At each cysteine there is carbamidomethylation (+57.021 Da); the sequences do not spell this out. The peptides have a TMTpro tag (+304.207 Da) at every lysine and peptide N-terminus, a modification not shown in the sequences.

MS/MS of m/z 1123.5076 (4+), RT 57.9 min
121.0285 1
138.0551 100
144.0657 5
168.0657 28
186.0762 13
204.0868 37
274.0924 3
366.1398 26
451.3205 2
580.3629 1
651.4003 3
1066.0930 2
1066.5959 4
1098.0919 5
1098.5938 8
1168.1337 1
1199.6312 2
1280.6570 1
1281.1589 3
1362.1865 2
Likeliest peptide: NM[+15.9949]TLFSDLVAEK carrying about 2499 Da of N-glycan of unsettled composition (strong, 90%)
Fragment matches:
ion	m/z
HexNAc fragment oxonium	138.0551
HexNAc fragment oxonium	144.0657
HexNAc-2H2O oxonium	168.0657
HexNAc-H2O oxonium	186.0762
HexNAc oxonium	204.0868
HexHexNAc oxonium	366.1398
y1	451.3205
y2	580.3629
y3	651.4003
Y1^2+	1098.0919
Y1^2+ 13C	1098.5938
Y2^2+	1199.6312
Y3^2+	1280.6570
Y3^2+ 13C	1281.1589

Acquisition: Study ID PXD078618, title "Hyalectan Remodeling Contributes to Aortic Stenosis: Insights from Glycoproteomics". This sample is of Homo sapiens origin. Guanidine HCl extracts of valve leaflets; reduction, alkylation, trypsin/LysC digestion, C18 cleanup, TMTpro 16plex labelling, HILIC-Z glycopeptide enrichment into 16 fractions; nanoLC C18 on Orbitrap Ascend with HCD-alt-EThcD. Recorded for this sample: material: aortic valve leaflet; extract: guanidine HCl extract, glycopeptide enriched (HILIC-Z); multiplexed groups: control valve, noncalcified and calcified regions of diseased valve, pooled reference. Proteolysis: trypsin. The instrument was Orbitrap Ascend, and the fragmentation method was HCD.